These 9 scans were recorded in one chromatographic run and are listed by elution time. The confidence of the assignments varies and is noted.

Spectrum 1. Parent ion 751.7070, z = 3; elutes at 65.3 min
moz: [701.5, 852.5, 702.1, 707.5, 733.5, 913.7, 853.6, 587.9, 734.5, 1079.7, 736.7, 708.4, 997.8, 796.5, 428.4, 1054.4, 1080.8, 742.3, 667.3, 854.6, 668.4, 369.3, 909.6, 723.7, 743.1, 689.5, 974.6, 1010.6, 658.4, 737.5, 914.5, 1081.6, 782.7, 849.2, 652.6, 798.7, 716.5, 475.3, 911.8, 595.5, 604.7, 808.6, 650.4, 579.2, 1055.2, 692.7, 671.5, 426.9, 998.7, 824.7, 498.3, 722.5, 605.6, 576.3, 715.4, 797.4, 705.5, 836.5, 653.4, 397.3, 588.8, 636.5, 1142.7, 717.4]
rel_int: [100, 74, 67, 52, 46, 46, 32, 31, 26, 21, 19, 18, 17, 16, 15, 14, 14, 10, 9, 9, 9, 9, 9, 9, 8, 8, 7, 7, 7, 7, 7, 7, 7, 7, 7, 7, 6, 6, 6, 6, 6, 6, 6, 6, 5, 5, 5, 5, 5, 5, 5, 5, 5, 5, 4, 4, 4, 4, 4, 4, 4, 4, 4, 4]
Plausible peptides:
1. TC(cam)R(me)PEGHPPQPEAPQEPALK | low
2. TC(cam)RPE(me)GHPPQPEAPQEPALK | low
Same sequence; the site is what is uncertain.
Protein: Fibulin-2 (FBLN2, P98095)
Residues: 643-662
Labelled peaks (first sequence): 428.4 y4; 587.9 b10^2; 636.5 b11^2; 658.4 b5; 667.3 y6-18; 701.5 y13^2; 715.4 b6; 736.7 b13^2; 782.7 y7; 798.7 y15^2; 836.5 y8-17; 852.5 b7; 911.8 y17^2; 913.7 b16^2; 997.8 b18^2; 1054.4 b19^2; 1079.7 y10; 1080.8 y10 M+1

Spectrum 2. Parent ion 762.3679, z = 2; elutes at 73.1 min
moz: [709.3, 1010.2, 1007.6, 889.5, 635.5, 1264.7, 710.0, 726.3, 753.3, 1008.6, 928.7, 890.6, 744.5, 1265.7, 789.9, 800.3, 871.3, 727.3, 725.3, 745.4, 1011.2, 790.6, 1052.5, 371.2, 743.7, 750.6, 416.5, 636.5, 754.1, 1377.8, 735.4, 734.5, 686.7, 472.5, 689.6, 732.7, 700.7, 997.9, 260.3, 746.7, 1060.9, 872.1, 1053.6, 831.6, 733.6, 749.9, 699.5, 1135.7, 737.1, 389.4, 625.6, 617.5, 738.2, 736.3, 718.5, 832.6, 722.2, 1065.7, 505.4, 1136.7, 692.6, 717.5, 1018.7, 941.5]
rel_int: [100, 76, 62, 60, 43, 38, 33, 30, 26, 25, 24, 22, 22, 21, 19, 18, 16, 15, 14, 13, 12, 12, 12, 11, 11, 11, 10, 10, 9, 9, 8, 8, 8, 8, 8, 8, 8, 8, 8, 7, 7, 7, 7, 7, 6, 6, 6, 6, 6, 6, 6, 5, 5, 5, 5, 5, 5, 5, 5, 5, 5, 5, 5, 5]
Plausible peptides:
1. C(pam)TLKPC(cam)DYPDIK | moderate
Labelled peaks: 260.3 y2; 371.2 b3-18; 389.4 b3; 472.5 y4; 617.5 y5-18; 635.5 y5; 636.5 y5 M+1; 750.6 y6; 753.3 parent-18^2; 889.5 b7; 890.6 b7 M+1; 1007.6 y8; 1008.6 y8 M+1; 1052.5 b8; 1053.6 b8 M+1; 1135.7 y9; 1136.7 y9 M+1; 1264.7 b10; 1265.7 b10 M+1; 1377.8 b11

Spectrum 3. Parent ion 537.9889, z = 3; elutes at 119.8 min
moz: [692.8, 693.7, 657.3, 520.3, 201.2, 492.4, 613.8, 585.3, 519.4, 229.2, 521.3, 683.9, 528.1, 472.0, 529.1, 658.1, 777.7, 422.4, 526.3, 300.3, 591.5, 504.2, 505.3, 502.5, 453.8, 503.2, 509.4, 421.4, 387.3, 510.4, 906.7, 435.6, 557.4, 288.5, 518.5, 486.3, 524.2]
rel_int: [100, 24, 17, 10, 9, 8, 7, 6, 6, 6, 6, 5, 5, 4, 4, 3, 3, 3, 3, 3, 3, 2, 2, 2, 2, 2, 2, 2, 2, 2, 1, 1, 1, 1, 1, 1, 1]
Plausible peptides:
1. DIASGLIGPLIIC(pam)KK | very low
Labelled peaks: 201.2 a2; 229.2 b2; 300.3 b3; 472.0 y8^2; 520.3 y9-17^2; 657.3 y12^2 or y5-18; 692.8 y13^2

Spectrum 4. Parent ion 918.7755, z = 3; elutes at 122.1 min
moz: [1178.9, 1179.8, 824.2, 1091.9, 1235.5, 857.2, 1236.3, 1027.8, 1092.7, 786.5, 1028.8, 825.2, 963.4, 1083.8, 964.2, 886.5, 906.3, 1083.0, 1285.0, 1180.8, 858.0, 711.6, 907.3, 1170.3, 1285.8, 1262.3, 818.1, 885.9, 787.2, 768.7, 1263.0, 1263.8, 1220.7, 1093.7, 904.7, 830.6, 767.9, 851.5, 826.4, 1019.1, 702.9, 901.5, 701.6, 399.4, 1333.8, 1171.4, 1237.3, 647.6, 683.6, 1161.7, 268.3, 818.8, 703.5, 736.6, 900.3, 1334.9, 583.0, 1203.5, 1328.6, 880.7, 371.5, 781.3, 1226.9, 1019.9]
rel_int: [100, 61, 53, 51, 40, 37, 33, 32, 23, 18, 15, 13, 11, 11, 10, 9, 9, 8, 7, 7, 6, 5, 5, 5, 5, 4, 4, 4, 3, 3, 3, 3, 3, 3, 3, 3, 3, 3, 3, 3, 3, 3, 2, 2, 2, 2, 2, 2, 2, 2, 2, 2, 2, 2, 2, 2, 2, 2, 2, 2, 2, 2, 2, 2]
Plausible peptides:
1. VSVLC(pam)QENYLIQEGEEITC(cam)KDGR | high
Protein: Complement factor H (CFH, P08603)
Residues: 835-857
Labelled peaks: 399.4 b4; 647.6 y11^2; 711.6 y12^2; 767.9 y13^2; 824.2 y14^2 or b14^2; 830.6 b7; 857.2 y21^3; 906.3 y15^2; 963.4 y16^2; 1027.8 y17^2; 1091.9 y18^2; 1178.9 y19^2; 1220.7 b10; 1235.5 y20^2; 1262.3 b21^2; 1333.8 b11; 1334.9 b11 M+1

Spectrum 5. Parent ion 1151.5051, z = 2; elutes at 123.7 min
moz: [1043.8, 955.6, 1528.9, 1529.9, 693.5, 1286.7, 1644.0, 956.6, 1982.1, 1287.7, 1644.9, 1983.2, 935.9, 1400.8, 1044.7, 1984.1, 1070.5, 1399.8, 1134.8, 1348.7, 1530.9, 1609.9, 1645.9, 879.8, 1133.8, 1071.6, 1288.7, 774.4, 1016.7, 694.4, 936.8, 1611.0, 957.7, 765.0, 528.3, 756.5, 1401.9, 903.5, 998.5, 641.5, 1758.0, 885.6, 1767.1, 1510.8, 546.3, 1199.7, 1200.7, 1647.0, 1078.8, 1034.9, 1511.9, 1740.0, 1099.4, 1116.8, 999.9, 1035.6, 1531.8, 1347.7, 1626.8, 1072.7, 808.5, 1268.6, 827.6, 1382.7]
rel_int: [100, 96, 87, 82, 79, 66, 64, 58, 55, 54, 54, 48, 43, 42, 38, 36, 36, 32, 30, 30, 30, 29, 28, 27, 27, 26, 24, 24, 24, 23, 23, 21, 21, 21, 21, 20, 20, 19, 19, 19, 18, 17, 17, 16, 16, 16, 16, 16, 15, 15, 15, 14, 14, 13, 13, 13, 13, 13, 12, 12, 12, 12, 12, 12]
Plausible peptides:
1. SESELIDELSEDFDRSEC(pam)K | moderate
Labelled peaks: 546.3 b5; 641.5 b6-18; 693.5 y5; 694.4 y5 M+1; 756.5 b7-18; 765.0 y12^2; 774.4 b7; 808.5 y6; 885.6 b8-18; 903.5 b8; 935.9 y15^2; 955.6 y7; 956.6 y7 M+1; 998.5 b9-18; 1016.7 b9; 1043.8 y17^2; 1070.5 y8; 1071.6 y8 M+1; 1078.8 b18^2; 1199.7 y9; 1268.6 y10-18; 1286.7 y10; 1287.7 y10 M+1; 1347.7 b12; 1382.7 y11-17; 1399.8 y11; 1510.8 y12-18; 1511.9 y12-18 M+1; 1528.9 y12; 1529.9 y12 M+1; 1609.9 b14; 1611.0 b14 M+1; 1626.8 y13-17; 1644.0 y13; 1644.9 y13 M+1; 1740.0 y14-17; 1982.1 b17; 1983.2 b17 M+1

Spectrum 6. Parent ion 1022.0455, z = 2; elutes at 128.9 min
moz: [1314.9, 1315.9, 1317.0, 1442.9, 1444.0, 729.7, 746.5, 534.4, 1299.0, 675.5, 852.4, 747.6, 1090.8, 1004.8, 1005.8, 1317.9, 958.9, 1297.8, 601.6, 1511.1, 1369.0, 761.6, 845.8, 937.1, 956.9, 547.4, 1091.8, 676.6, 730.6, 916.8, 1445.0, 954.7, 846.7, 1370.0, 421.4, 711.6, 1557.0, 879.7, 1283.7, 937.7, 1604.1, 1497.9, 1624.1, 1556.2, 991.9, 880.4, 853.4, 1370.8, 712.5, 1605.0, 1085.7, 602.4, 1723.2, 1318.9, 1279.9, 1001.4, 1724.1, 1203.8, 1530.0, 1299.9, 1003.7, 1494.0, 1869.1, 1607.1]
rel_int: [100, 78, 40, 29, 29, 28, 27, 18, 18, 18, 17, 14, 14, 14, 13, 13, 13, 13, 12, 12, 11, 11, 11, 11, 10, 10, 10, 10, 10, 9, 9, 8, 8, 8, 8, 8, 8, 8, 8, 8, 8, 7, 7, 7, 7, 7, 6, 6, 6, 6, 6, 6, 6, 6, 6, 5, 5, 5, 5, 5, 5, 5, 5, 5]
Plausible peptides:
1. VAMAN(deam)IQPQMLVAGATSIAR | moderate
2. VAMANIQ(deam)PQMLVAGATSIAR | very low
Same sequence; the site is what is uncertain.
Protein: Vinculin (VCL, P18206)
Residues: 739-758
Labelled peaks (first sequence): 547.4 y5; 601.6 b6; 602.4 b6 M+1; 675.5 y7; 676.6 y7 M+1; 711.6 b7-18; 729.7 b7; 730.6 b7 M+1; 746.5 y8; 747.6 y8 M+1; 845.8 y9; 937.7 b9-17; 954.7 b9; 958.9 y10; 1085.7 b10; 1279.9 b12-18; 1297.8 b12; 1314.9 y13; 1315.9 y13 M+1; 1369.0 b13; 1370.0 b13 M+1; 1442.9 y14; 1444.0 y14 M+1; 1556.2 y15; 1557.0 y15 M+1; 1869.1 b19

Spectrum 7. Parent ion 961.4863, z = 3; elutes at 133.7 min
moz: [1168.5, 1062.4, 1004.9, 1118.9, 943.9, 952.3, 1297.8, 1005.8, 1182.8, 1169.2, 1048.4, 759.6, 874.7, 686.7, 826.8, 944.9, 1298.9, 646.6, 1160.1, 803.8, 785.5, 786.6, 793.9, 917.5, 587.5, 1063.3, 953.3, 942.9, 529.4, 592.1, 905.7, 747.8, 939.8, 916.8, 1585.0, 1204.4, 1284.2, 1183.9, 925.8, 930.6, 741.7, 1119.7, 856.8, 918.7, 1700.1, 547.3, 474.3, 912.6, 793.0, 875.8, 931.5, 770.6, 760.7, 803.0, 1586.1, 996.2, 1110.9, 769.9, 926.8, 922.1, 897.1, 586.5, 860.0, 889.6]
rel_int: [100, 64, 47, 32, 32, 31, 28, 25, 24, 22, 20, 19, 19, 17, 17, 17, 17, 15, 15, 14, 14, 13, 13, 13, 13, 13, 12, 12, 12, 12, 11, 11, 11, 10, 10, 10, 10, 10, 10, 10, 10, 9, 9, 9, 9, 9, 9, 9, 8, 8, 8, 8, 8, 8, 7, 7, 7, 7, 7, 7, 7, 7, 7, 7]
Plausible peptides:
1. AFQTVVLDPEGDAQIDPN(deam)WVVLNQGR | low
2. AFQTVVLDPEGDAQIDPNWVVLNQGR isolated at M+1 | very low
3. AFQTVVLDPEGDAQ(deam)IDPNWVVLNQGR | very low
Protein: Cartilage oligomeric matrix protein (COMP, P49747)
Residues: 533-558
Labelled peaks (first sequence): 474.3 y4; 529.4 b5-18; 547.3 b5; 587.5 y5; 646.6 b6; 686.7 y6; 741.7 b7-18; 759.6 b7; 760.7 b7 M+1; 770.6 y13^2; 785.5 y7; 793.0 b15^2; 856.8 b8-18; 874.7 b8; 875.8 b8 M+1; 996.2 y18-18^2; 1004.9 y18^2; 1062.4 y19^2; 1118.9 y20^2; 1168.5 y21^2; 1585.0 b15; 1586.1 b15 M+1; 1700.1 b16

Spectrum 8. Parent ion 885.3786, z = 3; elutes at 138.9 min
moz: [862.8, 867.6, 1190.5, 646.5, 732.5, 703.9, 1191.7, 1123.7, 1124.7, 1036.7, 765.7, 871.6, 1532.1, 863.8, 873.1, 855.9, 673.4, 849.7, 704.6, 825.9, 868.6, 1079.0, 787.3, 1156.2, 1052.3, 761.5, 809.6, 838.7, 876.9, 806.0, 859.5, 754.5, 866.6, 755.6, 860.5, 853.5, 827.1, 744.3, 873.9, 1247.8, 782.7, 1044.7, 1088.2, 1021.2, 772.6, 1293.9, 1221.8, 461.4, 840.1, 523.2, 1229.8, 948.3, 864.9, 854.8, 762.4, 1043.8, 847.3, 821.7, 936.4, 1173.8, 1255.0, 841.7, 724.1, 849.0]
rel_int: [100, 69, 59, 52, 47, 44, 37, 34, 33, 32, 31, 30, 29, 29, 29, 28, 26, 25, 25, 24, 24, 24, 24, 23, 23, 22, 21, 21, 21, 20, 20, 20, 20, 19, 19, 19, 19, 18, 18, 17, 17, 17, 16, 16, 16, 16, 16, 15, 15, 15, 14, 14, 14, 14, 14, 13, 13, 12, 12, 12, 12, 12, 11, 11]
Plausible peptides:
1. C(cam)PINC(cam)LLGDFGPWSDC(cam)DPC(cam)IEK isolated at M+1 | high
Protein: Complement component C6 (C6, P13671)
Residues: 78-99
Labelled peaks: 461.4 y7^2; 646.5 y5; 703.9 y11^2; 732.5 y12^2; 761.5 y6; 762.4 y6 M+1; 765.7 b13^2; 806.0 y13^2; 809.6 b14^2; 853.5 b7-18; 871.6 b7; 1036.7 y8; 1043.8 b9; 1123.7 y9; 1247.8 b11

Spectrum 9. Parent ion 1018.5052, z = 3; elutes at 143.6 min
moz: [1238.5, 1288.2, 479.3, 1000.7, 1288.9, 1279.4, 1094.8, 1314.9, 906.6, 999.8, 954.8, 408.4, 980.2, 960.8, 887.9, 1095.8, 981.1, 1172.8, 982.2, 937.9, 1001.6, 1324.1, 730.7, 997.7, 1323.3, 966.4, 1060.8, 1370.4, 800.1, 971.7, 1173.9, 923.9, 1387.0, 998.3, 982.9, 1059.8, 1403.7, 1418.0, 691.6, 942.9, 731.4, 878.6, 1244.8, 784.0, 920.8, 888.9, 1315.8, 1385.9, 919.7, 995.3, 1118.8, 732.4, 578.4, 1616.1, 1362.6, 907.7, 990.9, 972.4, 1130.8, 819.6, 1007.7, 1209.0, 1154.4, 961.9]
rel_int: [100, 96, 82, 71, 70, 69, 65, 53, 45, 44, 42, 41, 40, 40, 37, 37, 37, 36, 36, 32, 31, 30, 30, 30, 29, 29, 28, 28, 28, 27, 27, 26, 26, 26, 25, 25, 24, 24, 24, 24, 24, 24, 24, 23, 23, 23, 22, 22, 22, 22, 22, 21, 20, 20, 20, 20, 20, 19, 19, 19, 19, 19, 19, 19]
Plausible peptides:
1. TEDSGLQTQVIAAATQC(cam)ALSTSQLVAC(cam)TK isolated at M+1 | moderate
2. TEDSGLQTQVIAAATQ(deam)C(cam)ALSTSQLVAC(cam)TK | very low
A deamidated peptide is hard to tell from a heavier isotope of the unmodified one.
Labelled peaks (first sequence): 408.4 y3; 479.3 y4; 578.4 y5; 691.6 y6; 731.4 b7; 784.0 y14^2; 819.6 y7; 887.9 b17^2; 906.6 y8; 907.7 y8 M+1; 923.9 b18^2; 960.8 b9; 961.9 b9 M+1; 980.2 b19^2; 997.7 y19^2; 1007.7 y9; 1059.8 b10; 1094.8 y10; 1095.8 y10 M+1; 1172.8 b11; 1173.9 b11 M+1; 1238.5 b24^2; 1314.9 b13; 1315.8 b13 M+1; 1323.3 b26^2; 1385.9 b14

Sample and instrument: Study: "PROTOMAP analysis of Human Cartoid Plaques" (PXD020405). The specimen is from Homo sapiens. Recorded for this sample: material: carotid atherosclerotic plaque tissue; clinical group: carotid atherosclerosis; method: SDS-PAGE in-gel tryptic digest, label-free LC-MS/MS; fraction: gel band 4. The proteins had been digested by trypsin. Tandem mass spectra were obtained by CID. Expect fragment mass errors of up to 0.5 m/z.